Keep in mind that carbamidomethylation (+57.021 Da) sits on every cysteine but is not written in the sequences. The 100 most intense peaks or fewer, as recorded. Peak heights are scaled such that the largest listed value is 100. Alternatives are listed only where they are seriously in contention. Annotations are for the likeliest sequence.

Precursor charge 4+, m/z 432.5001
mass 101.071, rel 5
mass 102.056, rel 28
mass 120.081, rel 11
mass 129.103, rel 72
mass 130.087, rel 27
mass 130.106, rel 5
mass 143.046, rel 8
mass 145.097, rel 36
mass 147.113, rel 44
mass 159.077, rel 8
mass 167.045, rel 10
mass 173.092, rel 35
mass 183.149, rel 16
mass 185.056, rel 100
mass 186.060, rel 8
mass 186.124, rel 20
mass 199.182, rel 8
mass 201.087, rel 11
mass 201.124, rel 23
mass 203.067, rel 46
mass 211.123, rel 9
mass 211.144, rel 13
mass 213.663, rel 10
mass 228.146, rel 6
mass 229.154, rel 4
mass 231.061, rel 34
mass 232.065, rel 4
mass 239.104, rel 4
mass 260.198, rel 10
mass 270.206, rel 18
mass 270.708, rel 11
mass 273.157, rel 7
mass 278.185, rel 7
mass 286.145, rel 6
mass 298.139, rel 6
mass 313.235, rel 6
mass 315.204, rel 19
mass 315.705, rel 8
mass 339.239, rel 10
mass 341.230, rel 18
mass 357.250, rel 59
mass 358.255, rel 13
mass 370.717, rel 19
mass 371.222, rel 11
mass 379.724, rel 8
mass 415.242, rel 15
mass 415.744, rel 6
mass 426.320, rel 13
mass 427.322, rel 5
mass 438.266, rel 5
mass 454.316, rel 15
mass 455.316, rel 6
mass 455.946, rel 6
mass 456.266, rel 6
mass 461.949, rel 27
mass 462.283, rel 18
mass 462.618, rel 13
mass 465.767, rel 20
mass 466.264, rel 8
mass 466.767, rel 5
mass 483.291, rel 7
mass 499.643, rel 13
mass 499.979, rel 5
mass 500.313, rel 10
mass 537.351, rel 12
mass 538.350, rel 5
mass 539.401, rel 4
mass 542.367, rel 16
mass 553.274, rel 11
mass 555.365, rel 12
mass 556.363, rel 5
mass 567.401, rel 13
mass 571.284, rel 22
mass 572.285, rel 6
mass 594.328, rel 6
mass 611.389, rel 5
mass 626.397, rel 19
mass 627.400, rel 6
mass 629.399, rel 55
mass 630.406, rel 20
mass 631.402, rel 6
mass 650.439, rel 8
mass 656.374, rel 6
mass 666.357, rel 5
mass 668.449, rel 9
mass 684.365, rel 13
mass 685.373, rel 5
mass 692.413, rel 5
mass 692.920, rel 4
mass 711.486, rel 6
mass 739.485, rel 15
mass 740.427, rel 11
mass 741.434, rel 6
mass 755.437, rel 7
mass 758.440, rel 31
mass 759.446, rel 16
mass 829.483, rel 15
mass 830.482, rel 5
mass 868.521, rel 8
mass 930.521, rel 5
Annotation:
ion	m/z
imm. E	102.056
y1-H2O	129.103
y1-NH3	130.087
y1-H2O 13C	130.106
internal-TA-CO	145.097
y1	147.113
internal-TA	173.092
internal-PL-CO	183.149
internal-GK	186.124
internal-AE	201.087
a2	203.067
internal-PL	211.144
internal-AR	228.146
b2	231.061
b2 13C	232.065
y2	260.198
internal-SGK	273.157
b5++	286.145
y6++	315.204
y6++ 13C	315.705
y3-H2O	339.239
internal-LAR	341.230
y3	357.250
y3 13C	358.255
y7-H2O++	370.717
y7-H2O++ 13C	371.222
y7++	379.724
y8++	415.242
y8++ 13C	415.744
y12+++	438.266
internal-LARI	454.316
internal-LARI 13C	455.316
y13+++	461.949
y13+++ 13C	462.283
y13+++ 13C2	462.618
y9++	465.767
y14+++	499.643
y14+++ 13C	499.979
y5	542.367
b5-H2O	553.274
b5	571.284
b5 13C	572.285
y6-H2O	611.389
y6	629.399
y6 13C	630.406
a6	656.374
b6-H2O	666.357
b6	684.365
b6 13C	685.373
y13++	692.413
y13++ 13C	692.920
y7-H2O	740.427
y7-H2O 13C	741.434
y7	758.440
y7 13C	759.446
y8	829.483
y8 13C	830.482
y9	930.521
Peptide matches: {"DDLARIITAESGKPLK": "very strong, 99%"}
Elemental formula: C75H131N21O25
Monoisotopic mass: 1725.9625 Da
Bond coverage: 13 of 15
Protein match: Succinate-semialdehyde dehydrogenase, mitochondrial (ALDH5A1, P51649)
Protein positions: 136-151
Organism: Homo sapiens
Observed mass: 1725.971 Da
Residues whose order the peaks leave open: G12-K13

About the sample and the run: Sampled organism(s): Homo sapiens. Recorded for this sample: method: Q Exactive, LC-MS/MS. Enzyme: trypsin. Fragmentation was carried out by HCD.